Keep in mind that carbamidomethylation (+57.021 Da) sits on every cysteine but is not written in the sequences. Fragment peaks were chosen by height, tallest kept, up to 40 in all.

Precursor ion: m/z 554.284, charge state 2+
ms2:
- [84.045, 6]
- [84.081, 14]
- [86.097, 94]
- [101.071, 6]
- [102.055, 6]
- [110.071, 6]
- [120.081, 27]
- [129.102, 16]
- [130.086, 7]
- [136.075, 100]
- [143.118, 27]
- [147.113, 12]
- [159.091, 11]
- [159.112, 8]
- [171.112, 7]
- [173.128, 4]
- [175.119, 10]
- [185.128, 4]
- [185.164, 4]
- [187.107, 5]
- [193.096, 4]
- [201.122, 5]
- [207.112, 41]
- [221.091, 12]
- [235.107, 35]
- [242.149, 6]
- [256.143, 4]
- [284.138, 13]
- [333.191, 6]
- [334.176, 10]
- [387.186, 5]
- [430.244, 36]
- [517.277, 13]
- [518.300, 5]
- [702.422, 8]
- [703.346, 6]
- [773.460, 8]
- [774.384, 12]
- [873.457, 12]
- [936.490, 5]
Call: YAVAWSPWK [99%]
Theoretical neutral mass: 1106.5549 Da
Matched intensity: 62%
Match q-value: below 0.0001
Protein: WW domain-containing protein (PHATRDRAFT_47010, B7G255)
Location: 374-382
Precursor neutral mass: 1106.553 Da
Residues whose order the peaks leave open: Y1-A2
What each peak is: 84.08 (immonium K-NH3), 129.10 (y1-H2O), 130.09 (y1-NH3), 136.08 (immonium Y), 143.12 (internal AV-CO), 147.11 (y1), 159.09 (immonium W), 171.11 (internal AV), 207.11 (a2), 235.11 (b2), 242.15 (internal AVA), 256.14 (internal PW-CO), 284.14 (internal PW), 333.19 (y2), 334.18 (b3), 430.24 (y3), 517.28 (y4), 703.35 (y5), 774.38 (y6), 873.46 (y7)

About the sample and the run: Sample organism: Phaeodactylum tricornutum. Proteolytic enzyme: trypsin. The instrument was Q Exactive Plus.